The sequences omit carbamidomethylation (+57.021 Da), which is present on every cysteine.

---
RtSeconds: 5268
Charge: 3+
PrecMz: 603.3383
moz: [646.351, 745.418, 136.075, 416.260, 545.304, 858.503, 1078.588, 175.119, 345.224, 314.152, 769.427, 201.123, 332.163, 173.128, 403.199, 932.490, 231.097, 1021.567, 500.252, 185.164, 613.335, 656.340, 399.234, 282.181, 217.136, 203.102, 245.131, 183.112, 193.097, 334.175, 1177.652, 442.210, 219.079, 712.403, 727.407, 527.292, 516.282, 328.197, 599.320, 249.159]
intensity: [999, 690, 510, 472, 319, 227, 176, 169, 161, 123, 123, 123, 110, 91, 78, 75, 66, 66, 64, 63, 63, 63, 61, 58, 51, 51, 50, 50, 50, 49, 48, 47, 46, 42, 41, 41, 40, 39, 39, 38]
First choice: ISM[Oxidation]LAVVGYLVTEAGIR [99%]
Modified residues: oxidation on M3; Backbone bonds with an ion: 11 of 16; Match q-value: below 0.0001
Fragment matches: 646.351 -> y6 | 745.418 -> y7 | 136.075 -> imm(Y) | 416.260 -> y4 | 545.304 -> y5 | 858.503 -> y8 | 1078.588 -> y10 | 175.119 -> y1 | 345.224 -> y3 | 769.427 -> b8-H2O | 201.123 -> b2 | 332.163 -> internal M[Oxidation]LA | 173.128 -> a2 | 932.490 -> b9-H2O | 231.097 -> internal TE | 1021.567 -> y9 | 613.335 -> b6-H2O | 399.234 -> y4-NH3 | 203.102 -> internal TE-CO | 183.112 -> b2-H2O | 334.175 -> internal GYL | 1177.652 -> y11 | 712.403 -> b7-H2O | 727.407 -> y7-H2O | 527.292 -> y5-H2O | 328.197 -> y3-NH3

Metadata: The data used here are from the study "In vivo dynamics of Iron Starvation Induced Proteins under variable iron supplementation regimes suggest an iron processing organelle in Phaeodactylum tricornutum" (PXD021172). Taxonomy: Phaeodactylum tricornutum. Sample conditions: material: cells. Proteins were cut into peptides with trypsin. Instrument used: Q Exactive Plus.